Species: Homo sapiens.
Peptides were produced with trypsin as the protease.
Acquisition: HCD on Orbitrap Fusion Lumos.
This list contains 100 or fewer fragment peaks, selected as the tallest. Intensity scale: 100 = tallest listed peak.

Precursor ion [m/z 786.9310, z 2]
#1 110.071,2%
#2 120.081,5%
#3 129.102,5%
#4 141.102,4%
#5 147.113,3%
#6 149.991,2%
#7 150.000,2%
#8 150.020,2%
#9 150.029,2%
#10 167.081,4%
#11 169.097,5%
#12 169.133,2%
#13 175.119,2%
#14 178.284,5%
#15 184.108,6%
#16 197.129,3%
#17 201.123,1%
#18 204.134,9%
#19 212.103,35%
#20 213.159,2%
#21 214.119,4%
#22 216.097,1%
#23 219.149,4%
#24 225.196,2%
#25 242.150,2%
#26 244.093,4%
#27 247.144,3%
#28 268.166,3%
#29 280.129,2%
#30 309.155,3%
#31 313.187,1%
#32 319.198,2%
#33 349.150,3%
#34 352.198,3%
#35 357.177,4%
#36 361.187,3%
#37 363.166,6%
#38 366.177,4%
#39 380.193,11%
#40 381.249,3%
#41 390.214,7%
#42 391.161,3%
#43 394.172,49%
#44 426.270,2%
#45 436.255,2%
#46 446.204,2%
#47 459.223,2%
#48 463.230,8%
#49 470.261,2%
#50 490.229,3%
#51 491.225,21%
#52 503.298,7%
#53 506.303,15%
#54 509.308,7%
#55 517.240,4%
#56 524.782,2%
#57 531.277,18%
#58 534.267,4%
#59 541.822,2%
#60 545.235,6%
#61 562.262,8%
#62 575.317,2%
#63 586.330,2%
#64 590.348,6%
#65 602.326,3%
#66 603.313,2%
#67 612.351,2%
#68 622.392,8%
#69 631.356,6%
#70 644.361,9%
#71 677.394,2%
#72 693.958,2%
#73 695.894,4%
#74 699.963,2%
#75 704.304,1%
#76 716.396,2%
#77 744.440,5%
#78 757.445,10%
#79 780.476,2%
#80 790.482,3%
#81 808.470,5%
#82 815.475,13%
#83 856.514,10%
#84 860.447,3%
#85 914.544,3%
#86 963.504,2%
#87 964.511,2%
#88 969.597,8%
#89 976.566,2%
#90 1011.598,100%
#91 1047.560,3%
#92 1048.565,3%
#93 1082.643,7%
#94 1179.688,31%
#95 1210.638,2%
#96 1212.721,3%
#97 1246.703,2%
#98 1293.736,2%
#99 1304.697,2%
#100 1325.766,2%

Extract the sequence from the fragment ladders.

Neutral mass 1571.847 Da (precursor m/z 786.9310, 2+).

Here is the y series, read from the C-terminus and starting from water plus a proton (19.018):
y1 147.113: +128.095 = K
y2 204.134: +57.021 = G
y3 390.214: +186.080 = W
y4 503.298: +113.084 = L/I
y5 631.356: +128.058 = Q
y6 744.440: +113.084 = L/I
y7 815.475: +71.035 = A
y8 914.544: +99.069 = V
y9 1011.598: +97.054 = P
y10 1082.643: +71.045 = A
y11 1179.688: +97.045 = P
y12 1293.736: +114.048 = N
MH+ minus the last y ion: 279.12 = a gap (residues unknown)

Take a proton (1.007) as the start and read the b series from the N-terminus:
b? 280.129: +279.122 = a gap (residues unknown)
b? 394.172: +114.043 = N
b? 491.225: +97.053 = P
b? 562.262: +71.037 = A

That gives [gap 279.122]NPAPVALQLWGK; these steps do not settle the rest. L = Leu or Ile.

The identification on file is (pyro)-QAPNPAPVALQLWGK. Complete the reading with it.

279.122 Da is (pyro)-QAP, whose residues add up to 279.122.
Peptide mass: 1571.846 Da (calculated).

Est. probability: 99%
Ion assignments: 1011.598 = y9, 394.172 = b4, 212.103 = PN internal, 1179.688 = y11, 491.225 = b5, 506.303 = y9^2, 815.475 = y7, 380.193 = APNP internal, 204.134 = y2, 562.262 = b6, 622.392 = PVALQL internal, 463.230 = a5, 390.214 = y3, 503.298 = y4, 1082.643 = y10, 509.308 = PVALQ internal, 590.348 = y11^2, 184.108 = PN-CO internal, 631.356 = y5, 545.235 = b6-NH3, 744.440 = y6, 129.102 = y1-H2O, 169.097 = AP internal, 695.894 = y13^2, 141.102 = AP-CO internal, 366.177 = a4, 534.267 = a6, 147.113 = y1, 309.155 = PNP internal, 914.544 = y8, 197.129 = PV internal, 381.249 = PVAL internal, 268.166 = APV internal, 169.133 = PV-CO internal, 280.129 = b3, 1293.736 = y12, 541.822 = y10^2, 242.150 = LQ internal, 436.255 = PAPVA internal, 426.270 = ALQL internal, 313.187 = ALQ internal